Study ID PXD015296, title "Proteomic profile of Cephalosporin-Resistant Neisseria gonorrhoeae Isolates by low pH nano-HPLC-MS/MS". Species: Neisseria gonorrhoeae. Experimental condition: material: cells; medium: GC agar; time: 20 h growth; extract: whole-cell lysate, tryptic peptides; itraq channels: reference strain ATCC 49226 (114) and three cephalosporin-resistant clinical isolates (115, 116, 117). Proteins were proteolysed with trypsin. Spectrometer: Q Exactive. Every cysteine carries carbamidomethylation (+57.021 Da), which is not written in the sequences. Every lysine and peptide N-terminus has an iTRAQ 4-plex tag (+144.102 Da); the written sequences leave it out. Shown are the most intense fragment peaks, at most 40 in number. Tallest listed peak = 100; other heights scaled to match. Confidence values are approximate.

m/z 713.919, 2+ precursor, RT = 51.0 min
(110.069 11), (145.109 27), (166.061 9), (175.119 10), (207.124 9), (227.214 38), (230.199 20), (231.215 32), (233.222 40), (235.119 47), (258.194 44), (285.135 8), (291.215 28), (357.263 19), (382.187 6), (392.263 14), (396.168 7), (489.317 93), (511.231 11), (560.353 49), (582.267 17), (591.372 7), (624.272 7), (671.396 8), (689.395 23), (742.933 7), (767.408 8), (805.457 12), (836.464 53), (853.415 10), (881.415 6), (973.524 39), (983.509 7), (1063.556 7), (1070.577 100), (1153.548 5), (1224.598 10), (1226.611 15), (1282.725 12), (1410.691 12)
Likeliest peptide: LVPHFEAPTK
Estimated confidence: confident
Alternatives: none
Mods: only the fixed ones; Chemical formula: C62[13C]6H107N15[15N]2O16; Explained intensity: 70%; Backbone bonds with an ion: 9 of 9; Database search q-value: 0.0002; Residues the ladder does not order: none
Ion assignments:
(110.069 11) <imm. H>, (145.109 27) <intact tag>, (166.061 9) <none>, (175.119 10) <none>, (207.124 9) <internal PH-28>, (227.214 38) <none>, (230.199 20) <a1>, (231.215 32) <none>, (233.222 40) <none>, (235.119 47) <internal PH>, (258.194 44) <b1>, (285.135 8) <internal HF>, (291.215 28) <y1>, (357.263 19) <b2>, (382.187 6) <internal PHF>, (392.263 14) <y2>, (396.168 7) <none>, (489.317 93) <y3>, (511.231 11) <internal PHFE>, (560.353 49) <y4>, (582.267 17) <internal PHFEA>, (591.372 7) <b4>, (624.272 7) <none>, (671.396 8) <none>, (689.395 23) <y5>, (742.933 7) <none>, (767.408 8) <none>, (805.457 12) <none>, (836.464 53) <y6>, (853.415 10) <none>, (881.415 6) <none>, (973.524 39) <y7>, (983.509 7) <none>, (1063.556 7) <none>, (1070.577 100) <y8>, (1153.548 5) <none>, (1224.598 10) <none>, (1226.611 15) <none>, (1282.725 12) <none>, (1410.691 12) <none>